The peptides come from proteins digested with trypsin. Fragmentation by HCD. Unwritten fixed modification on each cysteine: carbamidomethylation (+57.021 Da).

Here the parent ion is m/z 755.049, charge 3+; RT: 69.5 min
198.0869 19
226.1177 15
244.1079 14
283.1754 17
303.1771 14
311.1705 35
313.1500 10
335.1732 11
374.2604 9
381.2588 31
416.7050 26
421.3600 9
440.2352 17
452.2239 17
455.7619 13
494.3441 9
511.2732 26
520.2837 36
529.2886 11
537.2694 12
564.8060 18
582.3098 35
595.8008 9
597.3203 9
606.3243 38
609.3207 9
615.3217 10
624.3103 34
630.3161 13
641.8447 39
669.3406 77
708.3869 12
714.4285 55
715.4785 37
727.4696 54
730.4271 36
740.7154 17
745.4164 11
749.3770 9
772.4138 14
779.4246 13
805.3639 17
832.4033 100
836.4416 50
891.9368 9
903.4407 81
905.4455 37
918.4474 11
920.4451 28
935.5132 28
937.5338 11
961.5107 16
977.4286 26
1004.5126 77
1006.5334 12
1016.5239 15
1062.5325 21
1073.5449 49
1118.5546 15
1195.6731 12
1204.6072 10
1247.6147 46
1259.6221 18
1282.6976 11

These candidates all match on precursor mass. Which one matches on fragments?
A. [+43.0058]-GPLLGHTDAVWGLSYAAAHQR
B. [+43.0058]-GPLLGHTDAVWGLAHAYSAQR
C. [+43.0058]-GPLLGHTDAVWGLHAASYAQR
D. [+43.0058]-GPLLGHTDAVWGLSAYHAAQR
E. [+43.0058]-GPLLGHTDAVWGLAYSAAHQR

Option E: [+43.0058]-GPLLGHTDAVWGLAYSAAHQR.

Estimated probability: 99%
Ion assignments:
198.0869  b2
244.1079  internal-WG
283.1754  a3
303.1771  y2
311.1705  b3
335.1732  y6 2+
416.7050  y7 2+
440.2352  y3
452.2239  y8 2+
511.2732  y4
582.3098  y5
595.8008  b11 2+
624.3103  b12 2+
630.3161  y11 2+
669.3406  y6
749.3770  parent-NH3 3+
832.4033  y7
891.9368  y16 2+
903.4407  y8
905.4455  b9
920.4451  y17 2+
1004.5126  b10
1016.5239  y9
1073.5449  y10
1247.6147  b12
1259.6221  y11